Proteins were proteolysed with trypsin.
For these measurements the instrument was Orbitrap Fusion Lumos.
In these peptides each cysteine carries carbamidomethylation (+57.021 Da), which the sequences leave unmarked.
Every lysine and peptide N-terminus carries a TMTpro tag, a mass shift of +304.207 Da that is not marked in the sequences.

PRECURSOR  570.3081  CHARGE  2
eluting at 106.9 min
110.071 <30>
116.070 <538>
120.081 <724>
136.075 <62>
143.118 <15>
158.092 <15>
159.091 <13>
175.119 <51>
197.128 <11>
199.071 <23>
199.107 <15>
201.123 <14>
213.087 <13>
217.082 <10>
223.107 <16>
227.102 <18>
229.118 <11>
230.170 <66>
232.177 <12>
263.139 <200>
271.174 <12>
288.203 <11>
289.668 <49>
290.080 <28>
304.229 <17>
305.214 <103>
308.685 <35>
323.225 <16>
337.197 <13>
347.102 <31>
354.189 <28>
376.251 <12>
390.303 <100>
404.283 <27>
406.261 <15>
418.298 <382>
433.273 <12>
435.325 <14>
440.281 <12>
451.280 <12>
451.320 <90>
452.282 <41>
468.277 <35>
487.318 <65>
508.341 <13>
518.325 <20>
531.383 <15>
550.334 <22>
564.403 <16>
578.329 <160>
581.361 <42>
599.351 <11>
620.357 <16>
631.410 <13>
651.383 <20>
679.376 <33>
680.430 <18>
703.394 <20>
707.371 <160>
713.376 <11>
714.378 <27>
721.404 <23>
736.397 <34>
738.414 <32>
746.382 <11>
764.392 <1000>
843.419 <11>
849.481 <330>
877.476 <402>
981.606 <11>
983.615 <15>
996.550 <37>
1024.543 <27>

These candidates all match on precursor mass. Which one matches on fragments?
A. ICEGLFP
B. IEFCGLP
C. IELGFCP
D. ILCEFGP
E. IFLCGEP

A: ICEGLFP.

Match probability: 98%
Matched peaks:
y1 116.07
F immonium 120.08
y2 263.14
int. CE 290.08
tag ion 305.21
int. CEG 347.10
a1 390.30
b1 418.30
a2 550.33
b2 578.33
a3 679.38
b3 707.37
a4 736.40
b4-18 746.38
b4 764.39
a5 849.48
b5 877.48
a6 996.55
b6 1024.54
Probable second peptide in the scan: FFDEESYSLLR (3+, m/z 570.63): y1 175.12, y2 288.20, b2 599.35, y5 651.38, b3 714.38, y6 738.41, b4 843.42